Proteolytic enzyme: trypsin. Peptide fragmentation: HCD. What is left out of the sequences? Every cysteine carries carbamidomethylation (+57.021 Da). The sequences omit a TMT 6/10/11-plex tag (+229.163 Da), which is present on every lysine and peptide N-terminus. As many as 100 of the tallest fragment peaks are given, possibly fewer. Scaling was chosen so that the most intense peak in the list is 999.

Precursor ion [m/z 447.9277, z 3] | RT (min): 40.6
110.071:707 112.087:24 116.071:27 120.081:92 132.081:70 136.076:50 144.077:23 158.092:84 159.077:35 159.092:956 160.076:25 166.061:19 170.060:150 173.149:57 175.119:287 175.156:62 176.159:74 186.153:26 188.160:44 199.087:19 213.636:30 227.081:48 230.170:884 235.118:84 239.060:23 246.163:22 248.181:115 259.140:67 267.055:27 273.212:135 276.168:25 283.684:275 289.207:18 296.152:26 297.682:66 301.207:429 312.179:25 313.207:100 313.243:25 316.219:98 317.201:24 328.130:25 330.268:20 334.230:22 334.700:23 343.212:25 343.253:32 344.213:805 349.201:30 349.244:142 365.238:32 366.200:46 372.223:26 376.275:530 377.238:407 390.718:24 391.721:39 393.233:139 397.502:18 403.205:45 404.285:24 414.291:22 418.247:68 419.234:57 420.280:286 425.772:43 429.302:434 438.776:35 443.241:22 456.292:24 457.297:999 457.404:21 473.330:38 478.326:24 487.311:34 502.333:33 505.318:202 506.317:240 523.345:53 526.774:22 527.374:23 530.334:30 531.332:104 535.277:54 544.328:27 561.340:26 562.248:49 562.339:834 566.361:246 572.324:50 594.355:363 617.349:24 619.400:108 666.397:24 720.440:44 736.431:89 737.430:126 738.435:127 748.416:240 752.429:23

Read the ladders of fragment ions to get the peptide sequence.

Precursor (3+) at m/z 447.9277: neutral mass 1340.761 Da.

y ions in order from the C-terminus, measured from water plus a proton (19.018):
y1 376.275: +357.257 = K(+229.16)
y2 505.318: +129.043 = E
y3 562.339: +57.021 = G
y4 748.416: +186.077 = W
Between the last y ion and the whole peptide (MH+): 593.35 = residues not identified by this step

b series read N-terminus first; origin at a proton (1.007):
b1 344.213: +343.206 = N with the terminal +229.16
b2 457.297: +113.084 = L/I
b3 594.355: +137.058 = H

Matched peptide: NLHWGEK. Calculated mass: 1340.761 Da. Note that the steps do not separate L from I.

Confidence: high
Interpreted peaks: 457.30 b2; 159.09 imm W; 230.17 cleaved tag; 562.34 y3; 344.21 b1; 110.07 imm H; 376.28 y1; 429.30 a2; 594.36 b3; 566.36 a3; 748.42 y4; 505.32 y2; 316.22 a1; 297.68 b3^2; 419.23 b5^2; 366.20 y4-17^2; 487.31 y2-18; 544.33 y3-18; 390.72 b4^2; 443.24 y5^2